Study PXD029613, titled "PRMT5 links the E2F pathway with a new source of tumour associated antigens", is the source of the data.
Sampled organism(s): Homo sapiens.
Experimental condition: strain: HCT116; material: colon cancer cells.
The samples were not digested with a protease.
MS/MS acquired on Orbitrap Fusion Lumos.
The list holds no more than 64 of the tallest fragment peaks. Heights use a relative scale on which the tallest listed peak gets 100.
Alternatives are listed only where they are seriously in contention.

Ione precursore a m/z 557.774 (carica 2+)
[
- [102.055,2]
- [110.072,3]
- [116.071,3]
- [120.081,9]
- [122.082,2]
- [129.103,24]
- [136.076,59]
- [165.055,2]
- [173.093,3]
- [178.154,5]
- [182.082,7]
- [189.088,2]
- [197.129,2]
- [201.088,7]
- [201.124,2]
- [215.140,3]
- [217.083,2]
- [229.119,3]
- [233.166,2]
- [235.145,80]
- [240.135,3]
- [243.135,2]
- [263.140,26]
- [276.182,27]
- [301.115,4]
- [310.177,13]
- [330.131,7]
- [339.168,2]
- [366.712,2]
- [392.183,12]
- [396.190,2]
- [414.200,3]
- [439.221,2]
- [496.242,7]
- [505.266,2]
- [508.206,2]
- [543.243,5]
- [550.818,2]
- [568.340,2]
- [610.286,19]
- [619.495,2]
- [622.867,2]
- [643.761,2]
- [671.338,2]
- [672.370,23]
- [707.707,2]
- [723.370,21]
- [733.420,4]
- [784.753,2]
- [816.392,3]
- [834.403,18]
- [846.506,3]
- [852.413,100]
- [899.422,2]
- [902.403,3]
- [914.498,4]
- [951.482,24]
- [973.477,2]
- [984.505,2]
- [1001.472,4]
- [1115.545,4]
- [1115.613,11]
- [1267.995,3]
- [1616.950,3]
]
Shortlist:
  YVEINGEKY, 99%
Formula: C51H75N11O17; Bonds covered: 8 of 8; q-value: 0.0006
Fragment assignments: 852.413 y(7); 235.145 a(2); 136.076 Y immonium; 263.140 b(2); 951.482 y(8); 723.370 y(6); 610.286 y(5); 834.403 y(7)-H2O; 310.177 y(2); 392.183 b(3); 182.082 y(1); 496.242 y(4); 301.115 int(NGE); 414.200 int(EING); 215.140 int(EI-CO); 229.119 int(VE); 243.135 int(EI); 201.124 int(VE-CO); 102.055 E immonium; 439.221 y(3); 505.266 b(4)